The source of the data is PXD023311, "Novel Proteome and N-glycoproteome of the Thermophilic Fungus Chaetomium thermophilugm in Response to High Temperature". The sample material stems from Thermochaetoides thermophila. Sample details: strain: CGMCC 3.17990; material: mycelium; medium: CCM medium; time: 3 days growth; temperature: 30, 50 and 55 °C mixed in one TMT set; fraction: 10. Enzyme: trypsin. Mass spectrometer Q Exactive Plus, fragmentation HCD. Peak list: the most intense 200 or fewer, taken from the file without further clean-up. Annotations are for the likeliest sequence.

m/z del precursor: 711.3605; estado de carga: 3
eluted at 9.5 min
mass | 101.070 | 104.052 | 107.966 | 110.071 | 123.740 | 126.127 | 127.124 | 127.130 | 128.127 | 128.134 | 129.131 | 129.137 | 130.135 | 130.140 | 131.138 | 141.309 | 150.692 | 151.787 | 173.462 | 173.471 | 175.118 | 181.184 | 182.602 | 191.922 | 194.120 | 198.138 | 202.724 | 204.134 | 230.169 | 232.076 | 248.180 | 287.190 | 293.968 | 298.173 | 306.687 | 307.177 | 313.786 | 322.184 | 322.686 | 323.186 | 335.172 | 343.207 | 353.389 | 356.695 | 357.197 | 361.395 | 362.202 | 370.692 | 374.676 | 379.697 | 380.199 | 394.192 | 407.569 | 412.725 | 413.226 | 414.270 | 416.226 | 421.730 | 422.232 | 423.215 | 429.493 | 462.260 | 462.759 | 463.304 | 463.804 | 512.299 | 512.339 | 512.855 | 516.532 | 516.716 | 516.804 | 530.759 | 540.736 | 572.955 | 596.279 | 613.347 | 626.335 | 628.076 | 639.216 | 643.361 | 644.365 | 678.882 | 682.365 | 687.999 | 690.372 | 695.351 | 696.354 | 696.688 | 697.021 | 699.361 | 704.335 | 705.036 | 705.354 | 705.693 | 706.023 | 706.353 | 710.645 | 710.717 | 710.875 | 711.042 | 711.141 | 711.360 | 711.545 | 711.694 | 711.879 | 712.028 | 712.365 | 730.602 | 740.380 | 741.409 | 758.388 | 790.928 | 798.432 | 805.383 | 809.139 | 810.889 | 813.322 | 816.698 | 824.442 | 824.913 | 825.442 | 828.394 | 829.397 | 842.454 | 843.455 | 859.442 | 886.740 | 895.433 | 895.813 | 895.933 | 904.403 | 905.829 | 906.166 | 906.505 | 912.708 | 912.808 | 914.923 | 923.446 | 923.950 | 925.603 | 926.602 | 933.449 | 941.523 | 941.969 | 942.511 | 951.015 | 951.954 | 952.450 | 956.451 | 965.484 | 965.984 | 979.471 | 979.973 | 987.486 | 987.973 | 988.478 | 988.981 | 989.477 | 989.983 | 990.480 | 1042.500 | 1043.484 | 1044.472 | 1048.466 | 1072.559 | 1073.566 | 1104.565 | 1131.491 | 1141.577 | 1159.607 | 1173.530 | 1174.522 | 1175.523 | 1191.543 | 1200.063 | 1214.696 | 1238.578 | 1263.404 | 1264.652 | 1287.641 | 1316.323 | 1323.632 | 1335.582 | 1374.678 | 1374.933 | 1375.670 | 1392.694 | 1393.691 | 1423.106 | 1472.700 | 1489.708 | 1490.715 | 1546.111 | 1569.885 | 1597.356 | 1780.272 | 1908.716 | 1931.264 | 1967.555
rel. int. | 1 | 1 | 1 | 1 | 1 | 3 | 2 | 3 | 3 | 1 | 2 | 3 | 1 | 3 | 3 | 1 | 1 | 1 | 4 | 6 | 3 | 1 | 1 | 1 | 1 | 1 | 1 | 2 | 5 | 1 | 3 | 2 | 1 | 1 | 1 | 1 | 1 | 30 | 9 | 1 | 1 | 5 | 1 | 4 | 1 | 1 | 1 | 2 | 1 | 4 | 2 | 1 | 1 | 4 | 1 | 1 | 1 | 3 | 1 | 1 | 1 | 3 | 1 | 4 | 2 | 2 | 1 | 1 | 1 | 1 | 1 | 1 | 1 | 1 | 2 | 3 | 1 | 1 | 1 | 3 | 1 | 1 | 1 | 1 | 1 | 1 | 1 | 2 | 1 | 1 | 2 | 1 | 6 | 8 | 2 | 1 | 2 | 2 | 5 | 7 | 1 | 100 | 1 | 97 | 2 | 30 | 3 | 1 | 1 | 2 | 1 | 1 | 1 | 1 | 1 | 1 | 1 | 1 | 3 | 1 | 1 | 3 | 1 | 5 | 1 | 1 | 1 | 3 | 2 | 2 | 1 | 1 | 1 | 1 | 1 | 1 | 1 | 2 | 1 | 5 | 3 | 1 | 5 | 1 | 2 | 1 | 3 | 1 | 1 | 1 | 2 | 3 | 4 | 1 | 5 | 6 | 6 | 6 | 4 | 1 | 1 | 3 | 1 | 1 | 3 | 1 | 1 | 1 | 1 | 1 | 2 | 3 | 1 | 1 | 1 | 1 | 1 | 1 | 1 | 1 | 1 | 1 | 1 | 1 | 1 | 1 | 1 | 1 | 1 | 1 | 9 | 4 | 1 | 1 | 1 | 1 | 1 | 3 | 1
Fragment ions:
175.118  y1
343.207  y3
643.361  y6
322.184  y6^2
758.388  y7
379.697  y7^2
423.215  y8^2
530.759  y10^2
1191.543  y11
596.279  y11^2
810.889  y15^2
923.446  y17^2
287.190  b1
512.299  b3
613.347  b4
741.409  b5
842.454  b6
941.523  b7
1072.559  b8
1159.607  b9
1287.641  b10
1374.678  b11
1489.708  b12
895.433  b15^2
979.471  b17^2
626.335  y6-NH3
740.380  y7-H2O
370.692  y7-H2O^2
828.394  y8-NH3
956.451  y9-NH3
1042.500  y10-H2O
1043.484  y10-NH3
1173.530  y11-H2O
1174.522  y11-NH3
914.923  y17-NH3^2
824.442  b6-H2O
1141.577  b9-H2O
1472.700  b12-NH3
705.354  p-H2O^3
705.693  p-NH3^3
711.360  p^3
101.070  imm Q
104.052  imm M
230.169  tag ion
126.127  reporter ion
127.124  reporter ion
127.130  reporter ion
128.127  reporter ion
128.134  reporter ion
129.131  reporter ion
129.137  reporter ion
130.135  reporter ion
130.140  reporter ion
131.138  reporter ion
322.686  y6^2 iso1
323.186  y6^2 iso2
380.199  y7^2 iso1
644.365  y6 iso1
706.023  p-NH3^3 iso1
706.353  p-NH3^3 iso2
711.694  p^3 iso1
712.028  p^3 iso2
712.365  p^3 iso3
825.442  b6-H2O iso1
829.397  y8-NH3 iso1
843.455  b6 iso1
895.933  b15^2 iso1
923.950  y17^2 iso1
979.973  b17^2 iso1
1073.566  b8 iso1
1175.523  y11-NH3 iso1
1375.670  b11 iso1
1490.715  b12 iso1
Sequences that fit: {"[TMT6plex]-GPQTQTVMSQSN[Deamidated]GSRPAR": "very high"}
PTMs: a TMT 6/10/11-plex tag on the N-terminus and deamidation on N12
Chemical formula: C83[13C]4H147N28[15N]O31S
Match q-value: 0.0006
Precursor neutral mass: 2131.060 Da